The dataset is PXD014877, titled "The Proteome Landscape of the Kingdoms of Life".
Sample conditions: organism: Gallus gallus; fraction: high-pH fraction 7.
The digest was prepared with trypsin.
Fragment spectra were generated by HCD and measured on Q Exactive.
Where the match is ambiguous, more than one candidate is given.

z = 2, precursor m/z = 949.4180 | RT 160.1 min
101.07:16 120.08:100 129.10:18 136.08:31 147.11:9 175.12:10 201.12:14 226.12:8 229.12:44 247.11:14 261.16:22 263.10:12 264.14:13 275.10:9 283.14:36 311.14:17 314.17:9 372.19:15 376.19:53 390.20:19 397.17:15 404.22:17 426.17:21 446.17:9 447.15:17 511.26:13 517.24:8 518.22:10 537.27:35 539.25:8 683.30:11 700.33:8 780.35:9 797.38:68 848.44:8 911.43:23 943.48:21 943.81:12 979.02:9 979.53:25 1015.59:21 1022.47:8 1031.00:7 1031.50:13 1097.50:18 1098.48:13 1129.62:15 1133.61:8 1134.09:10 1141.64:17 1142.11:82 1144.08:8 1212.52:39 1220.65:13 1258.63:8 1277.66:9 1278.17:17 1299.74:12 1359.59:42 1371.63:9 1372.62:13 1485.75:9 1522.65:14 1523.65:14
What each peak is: y1 +K (147.11); y2 +N (261.16); y3 +E (390.20); y4 +F (537.27); y5 +Y (700.33); y6 +P (797.38); y7 +N (911.43); y8 +E[+57.0215] (1097.50); y9 +D (1212.52); y10 +F (1359.59); y11 +Y (1522.65); b2 +ID (229.12); b3 +F (376.19); b4 +Y (539.25); y1-H2O (129.10); y3-H2O (372.19); y5-NH3 (683.30); y6-NH3 (780.35); a2 (201.12); a4 (511.26); int. DF (263.10); int. FY-CO (283.14); int. FY (311.14); int. DFY (426.17); imm F (120.08); imm Y (136.08); y11 13C (1523.65)
Best hit: IDFYFDE[+57.0215]NPYFENK 85%; or something unlisted 15%
Mods: carbamidomethylation on E7 | Chemical formula: C90H116N18O28 | Theoretical neutral mass: 1896.8206 Da | Error: +0.4 ppm | Matched intensity: 58% | Backbone bonds with an ion: 12 of 13 | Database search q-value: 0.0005